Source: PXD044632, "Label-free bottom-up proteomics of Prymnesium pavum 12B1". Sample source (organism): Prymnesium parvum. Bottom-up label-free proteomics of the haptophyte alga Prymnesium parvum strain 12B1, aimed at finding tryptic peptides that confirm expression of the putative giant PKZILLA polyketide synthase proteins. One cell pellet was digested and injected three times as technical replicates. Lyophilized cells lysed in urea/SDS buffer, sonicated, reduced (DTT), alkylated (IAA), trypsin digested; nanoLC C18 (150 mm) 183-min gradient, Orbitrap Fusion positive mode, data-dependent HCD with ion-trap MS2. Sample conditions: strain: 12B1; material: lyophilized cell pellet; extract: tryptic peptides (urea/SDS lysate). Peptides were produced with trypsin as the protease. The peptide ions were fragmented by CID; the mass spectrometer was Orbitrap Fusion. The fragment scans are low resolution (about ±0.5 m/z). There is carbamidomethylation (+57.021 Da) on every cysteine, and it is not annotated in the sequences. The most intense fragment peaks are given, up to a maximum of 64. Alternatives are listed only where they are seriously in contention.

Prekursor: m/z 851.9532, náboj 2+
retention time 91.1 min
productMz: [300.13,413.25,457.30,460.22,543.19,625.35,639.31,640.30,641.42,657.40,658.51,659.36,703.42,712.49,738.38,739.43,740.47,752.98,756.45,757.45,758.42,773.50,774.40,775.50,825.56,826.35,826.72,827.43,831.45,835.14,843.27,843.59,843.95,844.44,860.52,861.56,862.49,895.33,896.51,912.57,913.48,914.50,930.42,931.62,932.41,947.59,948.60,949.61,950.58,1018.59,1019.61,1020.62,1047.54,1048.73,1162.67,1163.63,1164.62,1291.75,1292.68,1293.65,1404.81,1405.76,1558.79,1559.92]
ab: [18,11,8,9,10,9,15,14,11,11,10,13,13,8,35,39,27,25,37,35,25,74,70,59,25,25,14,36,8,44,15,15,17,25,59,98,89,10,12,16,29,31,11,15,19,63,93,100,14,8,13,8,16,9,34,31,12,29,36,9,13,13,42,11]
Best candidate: SIVIEDVSSPTDSLIK
Match confidence: 90%
Calculated mass: 1701.9036 Da | Bonds covered: 7 of 15 | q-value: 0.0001 | Protein: PSI domain-containing protein (AB1Y20_002843, A0AB34JA34) | Position in protein: 673-688
Peaks accounted for:
ion	m/z
y(4)	460.22
y(7)	773.50
y(8)	860.52
y(9)	947.59
b(3)	300.13
b(4)	413.25
b(6)	657.40
b(7)	756.45
b(9)	930.42
y(6)-NH3	659.36
b(6)-H2O	639.31
b(7)-H2O	738.38
b(8)-H2O	825.56
b(9)-H2O	912.57